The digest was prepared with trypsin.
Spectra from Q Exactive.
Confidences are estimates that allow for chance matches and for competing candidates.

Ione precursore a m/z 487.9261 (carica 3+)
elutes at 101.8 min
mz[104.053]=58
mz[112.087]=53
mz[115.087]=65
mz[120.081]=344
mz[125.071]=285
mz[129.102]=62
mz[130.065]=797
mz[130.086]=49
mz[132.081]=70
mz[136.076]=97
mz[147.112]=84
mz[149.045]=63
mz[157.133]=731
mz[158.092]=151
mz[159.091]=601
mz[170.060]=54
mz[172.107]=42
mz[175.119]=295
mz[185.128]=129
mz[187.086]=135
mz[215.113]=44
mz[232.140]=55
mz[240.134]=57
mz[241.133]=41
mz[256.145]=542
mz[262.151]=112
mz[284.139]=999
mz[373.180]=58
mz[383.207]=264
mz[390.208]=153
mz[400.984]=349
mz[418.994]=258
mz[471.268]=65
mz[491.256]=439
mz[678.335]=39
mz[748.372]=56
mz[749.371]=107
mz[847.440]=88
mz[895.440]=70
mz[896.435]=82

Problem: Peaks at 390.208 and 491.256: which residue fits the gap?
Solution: The observed gap, 101.048, agrees with the residue mass of threonine (T), 101.048.

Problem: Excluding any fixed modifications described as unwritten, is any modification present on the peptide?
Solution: No.

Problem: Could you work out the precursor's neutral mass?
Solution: 1460.756 Da, obtained as 3 × (m/z − 1.00728).

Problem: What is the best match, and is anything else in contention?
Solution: AIPWVFAWTQSR (99%)

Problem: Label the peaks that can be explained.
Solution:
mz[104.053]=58 ?
mz[112.087]=53 Imm-R-NH3
mz[115.087]=65 ?
mz[120.081]=344 Imm-F
mz[125.071]=285 ?
mz[129.102]=62 ?
mz[130.065]=797 ?
mz[130.086]=49 ?
mz[132.081]=70 ?
mz[136.076]=97 ?
mz[147.112]=84 ?
mz[149.045]=63 ?
mz[157.133]=731 a2
mz[158.092]=151 y1-NH3
mz[159.091]=601 Imm-W
mz[170.060]=54 ?
mz[172.107]=42 ?
mz[175.119]=295 y1
mz[185.128]=129 b2
mz[187.086]=135 ?
mz[215.113]=44 ?
mz[232.140]=55 ?
mz[240.134]=57 ?
mz[241.133]=41 ?
mz[256.145]=542 ?
mz[262.151]=112 y2
mz[284.139]=999 ?
mz[373.180]=58 y3-NH3
mz[383.207]=264 internal-PWV
mz[390.208]=153 y3
mz[400.984]=349 ?
mz[418.994]=258 ?
mz[471.268]=65 ?
mz[491.256]=439 y4
mz[678.335]=39 ?
mz[748.372]=56 y6
mz[749.371]=107 ?
mz[847.440]=88 ?
mz[895.440]=70 y7
mz[896.435]=82 ?

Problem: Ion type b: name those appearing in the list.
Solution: b2.

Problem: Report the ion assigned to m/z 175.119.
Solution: That peak, m/z 175.119, is y1: the last residue (R), charge 1+.

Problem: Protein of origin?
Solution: Phosphoenolpyruvate carboxylase (ppc, A0A0B6AKH4), residues 753 to 764.

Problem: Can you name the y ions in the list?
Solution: y1, y2, y3, y4, y6 and y7.